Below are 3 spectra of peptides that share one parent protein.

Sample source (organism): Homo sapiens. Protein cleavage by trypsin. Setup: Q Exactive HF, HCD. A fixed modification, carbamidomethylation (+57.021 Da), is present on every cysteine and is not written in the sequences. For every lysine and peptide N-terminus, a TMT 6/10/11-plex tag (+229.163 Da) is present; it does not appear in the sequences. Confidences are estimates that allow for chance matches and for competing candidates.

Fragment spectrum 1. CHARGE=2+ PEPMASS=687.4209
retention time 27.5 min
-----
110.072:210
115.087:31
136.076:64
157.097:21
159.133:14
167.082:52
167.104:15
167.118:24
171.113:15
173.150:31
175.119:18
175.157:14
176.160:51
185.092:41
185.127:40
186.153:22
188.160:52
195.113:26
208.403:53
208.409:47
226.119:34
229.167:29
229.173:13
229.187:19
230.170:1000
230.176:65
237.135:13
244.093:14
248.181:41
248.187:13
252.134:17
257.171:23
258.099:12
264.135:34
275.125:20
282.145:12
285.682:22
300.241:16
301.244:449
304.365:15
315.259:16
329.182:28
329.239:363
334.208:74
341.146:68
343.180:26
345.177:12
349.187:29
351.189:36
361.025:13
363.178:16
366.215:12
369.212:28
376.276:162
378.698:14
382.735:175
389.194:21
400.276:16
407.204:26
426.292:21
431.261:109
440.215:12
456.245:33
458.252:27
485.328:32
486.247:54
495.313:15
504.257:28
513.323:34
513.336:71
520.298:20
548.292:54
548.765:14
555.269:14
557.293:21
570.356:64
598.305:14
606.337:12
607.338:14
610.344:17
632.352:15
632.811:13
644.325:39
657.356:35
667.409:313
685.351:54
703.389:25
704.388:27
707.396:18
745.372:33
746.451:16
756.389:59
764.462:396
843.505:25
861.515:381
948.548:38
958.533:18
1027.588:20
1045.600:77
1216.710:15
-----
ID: VPSPPPGHK, 99%
Fragment annotation: 110.072 immonium H, 157.097 int(PS-CO), 167.082 int(PS-H2O), 167.118 int(PP-CO), 185.092 int(PS), 195.113 int(PP), 230.170 tag ion, 252.134 int(PPG), 264.135 int(PSP-H2O), 282.145 int(PSP), 301.244 a1, 329.239 b1, 334.208 y4++, 349.187 int(PPPG), 376.276 y1, 382.735 y5++, 389.194 int(PPGH), 426.292 b2, 431.261 y6++, 485.328 a3, 486.247 int(PPPGH), 495.313 b3-H2O, 513.323 b3, 513.336 y2, 570.356 y3, 667.409 y4, 764.462 y5, 948.548 y7, 1027.588 y8-H2O, 1045.600 y8

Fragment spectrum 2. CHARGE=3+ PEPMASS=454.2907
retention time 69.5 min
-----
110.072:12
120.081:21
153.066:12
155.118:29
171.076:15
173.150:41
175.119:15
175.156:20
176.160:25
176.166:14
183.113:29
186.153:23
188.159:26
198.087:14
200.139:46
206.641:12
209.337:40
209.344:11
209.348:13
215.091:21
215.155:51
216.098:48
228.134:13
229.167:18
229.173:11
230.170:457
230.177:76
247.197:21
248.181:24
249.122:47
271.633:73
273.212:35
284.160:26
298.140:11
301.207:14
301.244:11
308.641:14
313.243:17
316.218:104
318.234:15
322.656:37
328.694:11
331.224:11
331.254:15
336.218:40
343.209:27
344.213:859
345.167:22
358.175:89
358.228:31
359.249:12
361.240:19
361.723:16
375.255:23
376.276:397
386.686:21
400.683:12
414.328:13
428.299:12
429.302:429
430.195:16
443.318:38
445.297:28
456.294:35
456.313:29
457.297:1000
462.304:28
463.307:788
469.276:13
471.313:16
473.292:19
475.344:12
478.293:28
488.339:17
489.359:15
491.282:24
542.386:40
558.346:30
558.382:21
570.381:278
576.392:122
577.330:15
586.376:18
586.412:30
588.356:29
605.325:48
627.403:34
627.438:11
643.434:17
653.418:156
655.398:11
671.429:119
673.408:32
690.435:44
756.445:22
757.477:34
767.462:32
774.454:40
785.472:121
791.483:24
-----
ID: NIITNLSK, 99%
Fragment annotation: 198.087 int(TN-H2O), 200.139 int(NL-CO), 216.098 int(TN), 228.134 int(NL), 230.170 tag ion, 316.218 a1, 344.213 b1, 359.249 y1-NH3, 376.276 y1, 429.302 a2, 445.297 y2-H2O, 457.297 b2, 463.307 y2, 542.386 a3, 558.382 y3-H2O, 570.381 b3, 576.392 y3, 643.434 a4, 653.418 b4-H2O, 671.429 b4, 673.408 y4-NH3, 690.435 y4, 757.477 a5, 767.462 b5-H2O, 774.454 y5-NH3, 785.472 b5, 791.483 y5

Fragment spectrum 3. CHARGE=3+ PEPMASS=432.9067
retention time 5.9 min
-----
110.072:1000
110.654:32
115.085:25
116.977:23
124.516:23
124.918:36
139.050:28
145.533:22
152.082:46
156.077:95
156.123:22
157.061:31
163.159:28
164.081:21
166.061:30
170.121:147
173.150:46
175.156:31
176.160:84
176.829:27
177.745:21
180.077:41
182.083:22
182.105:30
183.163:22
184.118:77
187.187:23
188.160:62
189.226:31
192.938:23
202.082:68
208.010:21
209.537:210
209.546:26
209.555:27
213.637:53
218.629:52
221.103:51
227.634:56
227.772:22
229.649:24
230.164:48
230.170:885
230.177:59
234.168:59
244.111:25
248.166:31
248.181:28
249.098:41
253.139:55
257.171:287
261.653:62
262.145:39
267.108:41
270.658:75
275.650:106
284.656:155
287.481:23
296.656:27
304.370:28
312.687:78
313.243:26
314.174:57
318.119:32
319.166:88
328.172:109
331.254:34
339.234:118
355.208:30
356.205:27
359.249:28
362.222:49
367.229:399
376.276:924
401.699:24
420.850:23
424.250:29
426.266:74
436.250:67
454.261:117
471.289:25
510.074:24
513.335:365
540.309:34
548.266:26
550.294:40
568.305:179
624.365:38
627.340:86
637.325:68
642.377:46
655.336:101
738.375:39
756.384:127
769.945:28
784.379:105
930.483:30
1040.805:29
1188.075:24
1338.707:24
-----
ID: HSNSEHK, 99%
Fragment annotation: 110.072 immonium H, 184.118 b1++, 202.082 int(SN), 218.629 b2-H2O++, 227.634 b2++, 230.170 tag ion, 249.098 int(EH-H2O), 257.171 y2++, 267.108 int(EH), 275.650 b3-H2O++, 284.656 b3++, 312.687 y3-H2O++, 319.166 b4-H2O++, 328.172 b4++, 339.234 a1, 356.205 y4-H2O++, 359.249 y1-NH3, 367.229 b1, 376.276 y1, 426.266 a2, 436.250 b2-H2O, 454.261 b2, 513.335 y2, 540.309 a3, 550.294 b3-H2O, 568.305 b3, 624.365 y3-H2O, 627.340 a4, 637.325 b4-H2O, 642.377 y3, 655.336 b4, 756.384 a5, 784.379 b5, 930.483 y6

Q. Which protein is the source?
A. DNA topoisomerase 1 (TOP1, P11387).

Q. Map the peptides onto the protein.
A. HSNSEHK (49-55), NIITNLSK (292-299), VPSPPPGHK (392-400).

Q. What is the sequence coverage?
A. 24 of 765 residues; coverage 3%.